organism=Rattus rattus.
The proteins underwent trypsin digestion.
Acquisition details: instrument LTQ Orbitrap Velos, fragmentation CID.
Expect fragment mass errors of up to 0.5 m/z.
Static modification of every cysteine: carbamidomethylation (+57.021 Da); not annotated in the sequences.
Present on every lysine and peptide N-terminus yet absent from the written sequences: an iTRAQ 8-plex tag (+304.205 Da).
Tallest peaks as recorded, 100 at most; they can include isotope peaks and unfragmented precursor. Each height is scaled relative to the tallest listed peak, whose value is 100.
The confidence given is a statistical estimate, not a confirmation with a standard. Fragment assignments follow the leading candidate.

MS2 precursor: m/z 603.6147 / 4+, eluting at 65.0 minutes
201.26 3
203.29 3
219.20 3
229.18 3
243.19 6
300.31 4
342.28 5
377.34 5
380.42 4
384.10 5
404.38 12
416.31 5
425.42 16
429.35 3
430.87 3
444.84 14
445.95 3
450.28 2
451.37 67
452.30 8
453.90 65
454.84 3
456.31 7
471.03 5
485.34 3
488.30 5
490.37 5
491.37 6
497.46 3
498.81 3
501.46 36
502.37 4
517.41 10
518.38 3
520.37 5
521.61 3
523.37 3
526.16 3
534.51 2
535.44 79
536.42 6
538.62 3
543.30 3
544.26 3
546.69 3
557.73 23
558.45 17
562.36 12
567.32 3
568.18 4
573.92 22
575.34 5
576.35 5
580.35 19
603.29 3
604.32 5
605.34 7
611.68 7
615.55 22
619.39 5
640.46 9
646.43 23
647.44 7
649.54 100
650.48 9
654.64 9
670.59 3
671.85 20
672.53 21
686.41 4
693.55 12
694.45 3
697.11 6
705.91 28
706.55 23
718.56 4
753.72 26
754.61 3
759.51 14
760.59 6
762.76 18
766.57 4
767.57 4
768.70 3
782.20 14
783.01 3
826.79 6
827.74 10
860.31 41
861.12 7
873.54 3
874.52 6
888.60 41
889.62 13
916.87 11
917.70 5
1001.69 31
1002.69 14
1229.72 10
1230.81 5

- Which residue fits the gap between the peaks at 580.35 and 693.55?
  Gap 113.20: leucine or isoleucine (L/I), residue mass 113.08.

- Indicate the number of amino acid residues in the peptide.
  It has 15 residues.

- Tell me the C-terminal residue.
  Residue: lysine (K).

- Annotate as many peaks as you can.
  b1 (404.38) | y4^2 (425.42) | b5^2 or y5-18^2 (444.84) | y1 (451.37) | y1 isotope (452.30) | y5^2 (453.90) | b6^2 (501.46) | b2 (517.41) | b2 isotope (518.38) | y6^2 (535.44) | b7^2 (557.73) | y2-18 (562.36) | y2 (580.35) | b8^2 (615.55) | y8-18^2 (640.46) | b3 (646.43) | b3 isotope (647.44) | y8^2 (649.54) | b9^2 (671.85) | y3 (693.55) | y3 isotope (694.45) | y9^2 (705.91) | b10^2 or y10-18^2 (753.72) | b4 (759.51) | b4 isotope (760.59) | y10^2 (762.76) | b11^2 (782.20) | b12^2 (860.31) | b5 (888.60) | b13^2 (916.87) | b6 (1001.69) | b6 isotope (1002.69) | b8 (1229.72) | b8 isotope (1230.81)

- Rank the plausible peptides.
  VLELEILDLYGRLEK
Posterior probability: 0.99